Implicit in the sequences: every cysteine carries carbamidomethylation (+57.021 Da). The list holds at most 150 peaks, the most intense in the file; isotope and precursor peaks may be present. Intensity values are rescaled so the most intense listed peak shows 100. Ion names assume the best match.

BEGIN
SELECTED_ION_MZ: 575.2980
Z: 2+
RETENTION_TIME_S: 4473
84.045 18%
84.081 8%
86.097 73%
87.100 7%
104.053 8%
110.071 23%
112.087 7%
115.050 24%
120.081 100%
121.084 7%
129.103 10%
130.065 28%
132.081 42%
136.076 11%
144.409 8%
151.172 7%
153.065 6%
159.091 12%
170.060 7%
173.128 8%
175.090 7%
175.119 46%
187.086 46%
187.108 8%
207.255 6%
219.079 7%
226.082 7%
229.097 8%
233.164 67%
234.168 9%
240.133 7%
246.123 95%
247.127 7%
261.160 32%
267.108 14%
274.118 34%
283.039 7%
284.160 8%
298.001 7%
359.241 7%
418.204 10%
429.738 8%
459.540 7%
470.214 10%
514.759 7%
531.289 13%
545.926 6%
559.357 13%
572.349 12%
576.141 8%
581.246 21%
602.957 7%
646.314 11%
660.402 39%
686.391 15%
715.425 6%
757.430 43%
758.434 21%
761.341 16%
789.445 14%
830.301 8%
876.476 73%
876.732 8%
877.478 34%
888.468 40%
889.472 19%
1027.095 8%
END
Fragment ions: 175.119 [y1], 359.241 [y3], 559.357 [y5], 660.402 [y6], 789.445 [y7], 876.476 [y8], 274.118 [b2], 429.738 [y8-18(2+)], 246.123 [a2], 84.045 [immonium E-18], 86.097 [immonium L/I], 112.087 [immonium R-17], 159.091 [immonium W], 87.100 [immonium L/I 13C], 247.127 [a2 13C], 877.478 [y8 13C]
Matches:
* SWSETSILAR (0.99)
Chemical formula: C50H80N14O17
Error: -1.0 ppm
Matched intensity: 37%
Protein: Methylmalonate-semialdehyde/malonate-semialdehyde dehydrogenase [acylating], mitochondrial (ALDH6A1, A0A671UE45)
Protein's organism: Sparus aurata
Precursor neutral mass: 1148.581 Da
Order taken from the database: S1-W2, S6-I7, L8-A9

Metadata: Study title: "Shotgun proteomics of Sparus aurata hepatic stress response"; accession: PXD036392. The material is from Sparus aurata. Conditions of this sample: material: liver; trial: overcrowding; time: 54 days. Digestion was done with trypsin. Source instrument: Q Exactive.